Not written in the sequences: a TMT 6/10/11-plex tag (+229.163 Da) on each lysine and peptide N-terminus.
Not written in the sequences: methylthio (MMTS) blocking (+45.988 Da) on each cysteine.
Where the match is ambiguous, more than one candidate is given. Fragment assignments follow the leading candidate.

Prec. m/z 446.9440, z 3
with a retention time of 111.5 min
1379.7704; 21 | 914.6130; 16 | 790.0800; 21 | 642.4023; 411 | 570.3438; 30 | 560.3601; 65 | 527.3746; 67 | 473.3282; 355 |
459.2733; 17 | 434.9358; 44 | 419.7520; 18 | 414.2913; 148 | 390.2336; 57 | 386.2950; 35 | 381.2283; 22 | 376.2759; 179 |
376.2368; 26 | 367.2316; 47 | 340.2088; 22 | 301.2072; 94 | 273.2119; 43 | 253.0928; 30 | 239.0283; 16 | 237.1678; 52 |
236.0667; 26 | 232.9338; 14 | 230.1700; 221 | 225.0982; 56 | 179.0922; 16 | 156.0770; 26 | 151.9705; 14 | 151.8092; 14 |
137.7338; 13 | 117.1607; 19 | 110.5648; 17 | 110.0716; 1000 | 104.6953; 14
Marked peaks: immonium H at 110.0716; int(HS) at 225.0982; intact tag at 230.1700; y2²⁺ at 237.1678; int(DH) at 253.0928; a1 at 273.2119; b1 at 301.2072; y4-H2O²⁺ at 340.2088; y1 at 376.2759; b5-H2O²⁺ at 381.2283; a2 at 386.2950; b5²⁺ at 390.2336; b2 at 414.2913; y2 at 473.3282; b3 at 527.3746; y3 at 560.3601; b4 at 642.4023
Sequence: ALIDHSPK [almost certain, 99%]
Molecular formula: C55[13C]8H105N13[15N]2O16
Monoisotopic mass: 1337.8073 Da
Error: +2.2 ppm
Share of listed intensity explained: 87%
Species: Oryctolagus cuniculus
Precursor neutral mass: 1337.810 Da
Residues the ladder does not order: none

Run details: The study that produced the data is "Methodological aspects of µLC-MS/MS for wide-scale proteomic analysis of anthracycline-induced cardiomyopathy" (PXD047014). The sample was prepared from Oryctolagus cuniculus. Conditions of this sample: strain: New Zealand White; material: left ventricular myocardium; tmt channels: daunorubicin-treated and saline control, 3 animals each. The proteins were cleaved with trypsin. Fragmentation was carried out by HCD, with Q Exactive as the instrument.